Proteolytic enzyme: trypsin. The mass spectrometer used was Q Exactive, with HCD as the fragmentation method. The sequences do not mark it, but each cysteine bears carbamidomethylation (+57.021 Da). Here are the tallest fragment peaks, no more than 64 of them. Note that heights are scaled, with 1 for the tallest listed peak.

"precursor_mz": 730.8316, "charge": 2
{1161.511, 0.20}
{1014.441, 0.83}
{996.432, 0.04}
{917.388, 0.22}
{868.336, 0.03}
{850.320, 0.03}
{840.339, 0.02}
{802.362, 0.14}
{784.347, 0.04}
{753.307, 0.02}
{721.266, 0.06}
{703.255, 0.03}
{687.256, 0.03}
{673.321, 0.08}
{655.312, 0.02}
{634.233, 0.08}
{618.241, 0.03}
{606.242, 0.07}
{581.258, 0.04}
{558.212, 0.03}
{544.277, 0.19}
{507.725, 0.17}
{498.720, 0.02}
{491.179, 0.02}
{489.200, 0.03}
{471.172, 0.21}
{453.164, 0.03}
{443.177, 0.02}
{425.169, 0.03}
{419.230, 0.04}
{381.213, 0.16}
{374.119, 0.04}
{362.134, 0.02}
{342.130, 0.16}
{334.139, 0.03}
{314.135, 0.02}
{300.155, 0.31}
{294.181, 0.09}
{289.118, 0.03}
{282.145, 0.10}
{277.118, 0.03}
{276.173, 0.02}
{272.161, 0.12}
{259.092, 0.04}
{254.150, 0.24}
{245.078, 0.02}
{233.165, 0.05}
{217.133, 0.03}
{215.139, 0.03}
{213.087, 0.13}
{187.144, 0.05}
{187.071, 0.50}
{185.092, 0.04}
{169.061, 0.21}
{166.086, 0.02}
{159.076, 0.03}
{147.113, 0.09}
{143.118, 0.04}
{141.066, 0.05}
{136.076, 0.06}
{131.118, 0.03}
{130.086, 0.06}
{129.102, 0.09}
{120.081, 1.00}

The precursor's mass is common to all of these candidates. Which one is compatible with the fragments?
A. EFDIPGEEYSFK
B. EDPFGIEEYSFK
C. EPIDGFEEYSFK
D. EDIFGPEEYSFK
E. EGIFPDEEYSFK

Candidate E. How many b and y ions does each candidate match? 8 for A, 10 for B, 7 for C, 8 for D and 13 for E.

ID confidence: high, 99%
Peaks accounted for:
120.08	immonium F
129.10	y1-18
130.09	y1-17
136.08	immonium Y
147.11	y1
159.08	a2
169.06	b2-18
185.09	internal-PD-28
187.07	b2
213.09	internal-PD
245.08	internal-DE
259.09	internal-EE
272.16	a3
276.17	y2-18
282.15	b3-18
294.18	y2
300.16	b3
342.13	internal-PDE
374.12	internal-DEE
381.21	y3
471.17	internal-PDEE
489.20	internal-FPDE
498.72	y8-18^2+
507.73	y8^2+
544.28	b5
581.26	y9^2+
634.23	internal-PDEEY
655.31	y5-18
673.32	y5
721.27	internal-PDEEYS
784.35	y6-18
802.36	y6
917.39	b8
996.43	y8-18
1014.44	y8
1161.51	y9